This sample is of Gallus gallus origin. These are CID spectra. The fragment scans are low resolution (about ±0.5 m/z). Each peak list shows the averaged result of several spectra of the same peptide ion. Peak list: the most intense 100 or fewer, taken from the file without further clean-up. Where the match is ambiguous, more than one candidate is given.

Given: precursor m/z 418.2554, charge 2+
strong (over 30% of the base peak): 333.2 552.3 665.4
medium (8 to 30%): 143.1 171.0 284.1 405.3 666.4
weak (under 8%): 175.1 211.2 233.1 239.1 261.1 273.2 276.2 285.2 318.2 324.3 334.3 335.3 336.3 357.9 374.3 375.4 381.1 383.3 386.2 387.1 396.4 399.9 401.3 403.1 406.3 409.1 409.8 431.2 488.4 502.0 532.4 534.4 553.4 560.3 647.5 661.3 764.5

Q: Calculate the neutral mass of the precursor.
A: 834.496 Da = 2 × (m/z − 1.00728).

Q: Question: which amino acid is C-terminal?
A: R, arginine.

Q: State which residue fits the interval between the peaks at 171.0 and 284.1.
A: A difference of 113.1 is observed; it matches leucine or isoleucine (L/I), residue mass 113.1.

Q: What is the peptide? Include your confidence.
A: AVIYLTR
How sure: 0.95
Next best: none close

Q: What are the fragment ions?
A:
a2	143.1
b2	171.0
y2	276.2
b3	284.1
y5++	333.2
y4	552.3
y4 13C	553.4
b5	560.3
y5	665.4
y5 13C	666.4

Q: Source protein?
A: Nuclear factor NF-kappa-B p105 subunit (NFKB1, Q04861), residues 977 to 983.

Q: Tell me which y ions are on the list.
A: y2, y4 and y5.

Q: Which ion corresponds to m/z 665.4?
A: m/z 665.4 is assigned as y5, that is, the last 5 residues (IYLTR), charge 1+.

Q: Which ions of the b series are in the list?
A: b2, b3 and b5.